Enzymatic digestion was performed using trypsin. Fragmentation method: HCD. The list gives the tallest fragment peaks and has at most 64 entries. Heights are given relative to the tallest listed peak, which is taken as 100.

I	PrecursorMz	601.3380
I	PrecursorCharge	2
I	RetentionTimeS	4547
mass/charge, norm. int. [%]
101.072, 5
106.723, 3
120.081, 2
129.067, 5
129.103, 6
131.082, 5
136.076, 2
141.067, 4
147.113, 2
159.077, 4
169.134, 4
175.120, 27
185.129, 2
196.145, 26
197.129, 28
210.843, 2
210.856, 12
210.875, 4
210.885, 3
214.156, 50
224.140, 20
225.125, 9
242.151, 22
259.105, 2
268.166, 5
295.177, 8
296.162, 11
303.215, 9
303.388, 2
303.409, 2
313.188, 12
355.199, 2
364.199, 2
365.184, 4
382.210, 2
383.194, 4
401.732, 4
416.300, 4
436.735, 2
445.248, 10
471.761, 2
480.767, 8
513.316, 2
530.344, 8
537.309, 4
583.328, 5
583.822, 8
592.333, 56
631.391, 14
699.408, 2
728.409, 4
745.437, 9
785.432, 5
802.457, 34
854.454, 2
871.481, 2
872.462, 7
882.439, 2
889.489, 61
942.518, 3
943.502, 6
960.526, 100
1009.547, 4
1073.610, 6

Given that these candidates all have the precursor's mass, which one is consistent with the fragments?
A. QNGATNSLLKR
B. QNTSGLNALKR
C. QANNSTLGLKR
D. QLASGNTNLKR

Pick D, QLASGNTNLKR.

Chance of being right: 0.99
Peaks accounted for: 175.120 y(1); 303.215 y(2); 416.300 y(3); 530.344 y(4); 631.391 y(5); 745.437 y(6); 802.457 y(7); 401.732 y(7)^2; 889.489 y(8); 445.248 y(8)^2; 960.526 y(9); 480.767 y(9)^2; 1073.610 y(10); 537.309 y(10)^2; 242.151 b(2); 313.188 b(3); 513.316 y(4)-NH3; 728.409 y(6)-NH3; 785.432 y(7)-NH3; 871.481 y(8)-H2O; 872.462 y(8)-NH3; 436.735 y(8)-NH3^2; 942.518 y(9)-H2O; 943.502 y(9)-NH3; 471.761 y(9)-H2O^2; 224.140 b(2)-H2O; 225.125 b(2)-NH3; 295.177 b(3)-H2O; 296.162 b(3)-NH3; 382.210 b(4)-H2O; 383.194 b(4)-NH3; 882.439 b(9)-NH3; 1009.547 b(10)-H2O; 101.072 a(1); 214.156 a(2); 592.333 p-H2O^2; 131.082 internal-AS-CO; 141.067 internal-AS-H2O; 159.077 internal-AS; 185.129 internal-LA; 259.105 internal-SGN